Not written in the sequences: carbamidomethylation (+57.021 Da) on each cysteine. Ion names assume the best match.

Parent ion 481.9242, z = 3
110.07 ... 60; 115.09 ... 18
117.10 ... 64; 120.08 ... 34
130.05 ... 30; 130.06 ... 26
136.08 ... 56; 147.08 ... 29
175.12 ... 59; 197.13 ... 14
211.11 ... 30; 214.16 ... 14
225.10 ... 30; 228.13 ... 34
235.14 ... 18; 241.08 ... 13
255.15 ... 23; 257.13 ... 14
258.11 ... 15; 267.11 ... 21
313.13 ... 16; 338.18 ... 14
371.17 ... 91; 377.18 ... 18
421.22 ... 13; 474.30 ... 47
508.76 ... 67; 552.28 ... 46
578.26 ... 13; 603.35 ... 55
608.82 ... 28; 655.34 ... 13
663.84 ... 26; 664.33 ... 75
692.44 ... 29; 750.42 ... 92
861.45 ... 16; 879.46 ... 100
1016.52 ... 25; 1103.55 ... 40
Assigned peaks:
y1 +R 175.12
y4 +SLV 474.30
y5 +E 603.35
y6 +F 750.42
y7 +E 879.46
y8 +H 1016.52
y8²⁺ 508.76
y9 +S 1103.55
y9²⁺ 552.28
y10²⁺ +L 608.82
b2 +VQ 228.13
y7-H2O 861.45
y11-H2O²⁺ 663.84
y11-NH3²⁺ 664.33
b2-NH3 211.11
internal-SH 225.10
internal-HE 267.11
internal-LSH 338.18
Imm-H 110.07
Imm-F 120.08
Plausible peptides: {"VQLSHEFESLVR": 0.99}
Precursor error: -0.7 ppm; Share of listed intensity explained: 63%; Backbone bonds with an ion: 8 of 11; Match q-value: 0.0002; Source protein: Aromatic-L-amino-acid decarboxylase (DDC, P20711); Organism: Homo sapiens; Measured neutral mass: 1442.751 Da; Specificity: one end was not made by the enzyme; Order not shown by the fragments: V1-Q2, S9-V11

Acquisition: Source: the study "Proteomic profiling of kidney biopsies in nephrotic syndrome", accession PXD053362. Sampled organism(s): Homo sapiens. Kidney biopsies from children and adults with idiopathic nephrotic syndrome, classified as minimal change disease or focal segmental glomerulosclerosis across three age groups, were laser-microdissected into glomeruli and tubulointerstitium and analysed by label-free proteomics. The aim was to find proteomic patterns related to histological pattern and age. Sample details: material: laser-microdissected kidney biopsy tissue (FFPE); clinical group: idiopathic nephrotic syndrome. The digesting enzyme was trypsin. Instrument: Orbitrap Exploris 480; fragmentation: HCD.